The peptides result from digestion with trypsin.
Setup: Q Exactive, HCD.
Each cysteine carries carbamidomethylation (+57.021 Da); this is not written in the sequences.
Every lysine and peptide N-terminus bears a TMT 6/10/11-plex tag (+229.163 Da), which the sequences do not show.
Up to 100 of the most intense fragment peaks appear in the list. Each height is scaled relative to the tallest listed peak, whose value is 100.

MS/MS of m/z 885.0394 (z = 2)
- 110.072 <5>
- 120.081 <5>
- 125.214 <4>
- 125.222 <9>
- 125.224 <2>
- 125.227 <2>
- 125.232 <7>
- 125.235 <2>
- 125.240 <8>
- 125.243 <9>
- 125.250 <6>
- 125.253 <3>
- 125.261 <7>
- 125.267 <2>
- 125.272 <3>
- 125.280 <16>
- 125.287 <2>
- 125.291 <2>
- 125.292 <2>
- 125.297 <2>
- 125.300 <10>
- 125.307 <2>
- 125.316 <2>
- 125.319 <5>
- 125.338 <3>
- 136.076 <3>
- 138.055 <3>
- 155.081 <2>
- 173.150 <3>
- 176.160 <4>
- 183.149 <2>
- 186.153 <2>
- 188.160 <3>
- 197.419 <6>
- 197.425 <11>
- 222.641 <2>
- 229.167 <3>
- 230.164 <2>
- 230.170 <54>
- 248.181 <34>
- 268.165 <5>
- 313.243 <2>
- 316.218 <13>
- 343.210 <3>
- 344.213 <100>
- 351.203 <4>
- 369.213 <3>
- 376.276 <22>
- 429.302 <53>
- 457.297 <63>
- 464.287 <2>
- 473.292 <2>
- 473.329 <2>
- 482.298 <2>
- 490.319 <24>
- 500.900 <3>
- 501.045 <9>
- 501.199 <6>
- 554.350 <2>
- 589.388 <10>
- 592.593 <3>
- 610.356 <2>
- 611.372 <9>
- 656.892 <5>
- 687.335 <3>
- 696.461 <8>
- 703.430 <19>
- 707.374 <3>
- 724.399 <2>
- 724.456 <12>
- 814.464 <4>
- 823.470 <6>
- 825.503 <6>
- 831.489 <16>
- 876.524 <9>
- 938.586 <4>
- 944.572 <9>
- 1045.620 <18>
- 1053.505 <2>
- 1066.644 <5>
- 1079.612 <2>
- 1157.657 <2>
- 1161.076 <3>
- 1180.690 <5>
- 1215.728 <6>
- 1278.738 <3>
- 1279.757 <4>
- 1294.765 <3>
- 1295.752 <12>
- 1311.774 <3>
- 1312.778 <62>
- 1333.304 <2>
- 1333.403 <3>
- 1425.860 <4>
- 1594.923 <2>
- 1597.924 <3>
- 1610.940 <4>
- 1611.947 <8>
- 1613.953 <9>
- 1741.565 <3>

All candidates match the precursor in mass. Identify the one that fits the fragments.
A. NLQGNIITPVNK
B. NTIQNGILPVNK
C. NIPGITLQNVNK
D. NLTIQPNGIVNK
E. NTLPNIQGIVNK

C, NIPGITLQNVNK.

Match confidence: 99%
Matched peaks: 376.276 y1 | 490.319 y2 | 589.388 y3 | 703.430 y4 | 831.489 y5 | 944.572 y6 | 1045.620 y7 | 1215.728 y9 | 1312.778 y10 | 656.892 y10++ | 1425.860 y11 | 344.213 b1 | 457.297 b2 | 554.350 b3 | 611.372 b4 | 724.456 b5 | 825.503 b6 | 938.586 b7 | 1066.644 b8 | 1180.690 b9 | 1279.757 b10 | 473.292 y2-NH3 | 814.464 y5-NH3 | 1294.765 y10-H2O | 1295.752 y10-NH3 | 316.218 a1 | 429.302 a2 | 696.461 a5 | 876.524 precursor-NH3++ | 155.081 int. PG | 268.165 int. IPG | 369.213 int. PGIT | 482.298 int. PGITL | 610.356 int. PGITLQ | 230.170 intact tag